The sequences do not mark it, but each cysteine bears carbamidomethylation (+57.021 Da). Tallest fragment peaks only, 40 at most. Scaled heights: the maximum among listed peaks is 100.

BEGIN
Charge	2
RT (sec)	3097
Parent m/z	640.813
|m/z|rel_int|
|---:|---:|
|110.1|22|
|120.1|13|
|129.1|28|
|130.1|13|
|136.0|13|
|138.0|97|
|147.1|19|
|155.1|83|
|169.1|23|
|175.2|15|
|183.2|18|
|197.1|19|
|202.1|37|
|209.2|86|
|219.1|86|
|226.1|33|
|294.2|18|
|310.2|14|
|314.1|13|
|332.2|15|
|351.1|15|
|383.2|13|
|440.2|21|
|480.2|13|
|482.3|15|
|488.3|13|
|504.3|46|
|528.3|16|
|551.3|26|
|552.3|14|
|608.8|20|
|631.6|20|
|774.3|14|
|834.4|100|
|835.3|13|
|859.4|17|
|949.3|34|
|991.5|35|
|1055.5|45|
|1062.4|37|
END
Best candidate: AM[+15.9949]IDPSVAEGFK (confidence 0.99)
Mods: oxidation on M2
Elemental formula: C56H89N13O19S
Explained intensity: 38%
Backbone bonds with an ion: 8 of 11
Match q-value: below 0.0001
Source protein: Uncharacterized protein (SPN3US_0047, G5DEE0)
Location: 315-326
Taxon: Salmonella phage
Neutral mass: 1279.611 Da
Assigned peaks: 147.1: y1, 294.2: y2, 351.1: y3, 480.2: y4, 551.3: y5, 834.4: y8, 949.3: y9, 1062.4: y10, 219.1: b2, 332.2: b3, 129.1: y1-H2O, 314.1: b3-H2O, 631.6: precursor-H2O²⁺, 120.1: immonium F, 835.3: y8 iso1

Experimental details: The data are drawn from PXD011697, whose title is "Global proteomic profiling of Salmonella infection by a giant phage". Sampled organism(s): Salmonella phage SPN3US. The sample: material: cells; medium: M9CA medium with glucose. The protein sample was treated with trypsin for digestion. Source instrument: Orbitrap Fusion Lumos. Fragments were measured at unit resolution, so match them within 0.5 m/z.